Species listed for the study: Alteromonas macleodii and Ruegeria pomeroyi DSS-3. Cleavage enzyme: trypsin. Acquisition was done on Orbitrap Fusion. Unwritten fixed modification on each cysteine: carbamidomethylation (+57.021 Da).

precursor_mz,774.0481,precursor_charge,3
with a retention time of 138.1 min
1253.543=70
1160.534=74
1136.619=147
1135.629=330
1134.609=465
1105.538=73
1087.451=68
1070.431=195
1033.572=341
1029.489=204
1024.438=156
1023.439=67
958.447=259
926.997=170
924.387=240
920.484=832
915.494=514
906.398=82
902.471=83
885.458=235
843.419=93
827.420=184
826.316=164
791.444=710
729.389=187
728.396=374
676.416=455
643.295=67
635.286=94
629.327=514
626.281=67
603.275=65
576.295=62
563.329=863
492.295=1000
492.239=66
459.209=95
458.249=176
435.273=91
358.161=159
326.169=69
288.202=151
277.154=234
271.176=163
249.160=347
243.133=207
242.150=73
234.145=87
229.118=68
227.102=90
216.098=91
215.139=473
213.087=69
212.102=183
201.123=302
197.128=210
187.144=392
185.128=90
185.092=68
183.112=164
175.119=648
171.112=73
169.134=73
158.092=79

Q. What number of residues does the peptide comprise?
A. Residue count: 20.

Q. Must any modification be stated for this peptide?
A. No, there is none to report.

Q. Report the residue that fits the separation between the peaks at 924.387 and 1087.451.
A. Taking the difference yields 163.064, in agreement with tyrosine (Y), residue mass 163.063.

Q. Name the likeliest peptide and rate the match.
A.
#1 LYNTETSDYVTLEDIAGFIR: confident

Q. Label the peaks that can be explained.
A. 492.295 [y4], 563.329 [y5], 920.484 [y8], 791.444 [y7], 175.119 [y1], 215.139 [TL internal], 1134.609 [y10], 676.416 [y6], 187.144 [TL-CO internal], 249.160 [a2], 1033.572 [y9], 201.123 [VT internal], 924.387 [b8], 277.154 [b2], 197.128 [TL-H2O internal], 243.133 [LE internal], 1070.431 [b9-NH3], 183.112 [VT-H2O internal], 271.176 [y2-NH3], 358.161 [LED internal], 288.202 [y2], 459.209 [TLED internal], 216.098 [NT internal], 435.273 [y3], 185.128 [IA internal], 902.471 [y8-H2O], 906.398 [b8-H2O], 158.092 [y1-NH3], 242.150 [IAG internal], 229.118 [DI internal], 1087.451 [b9], 492.239 [b4], 603.275 [b5-H2O]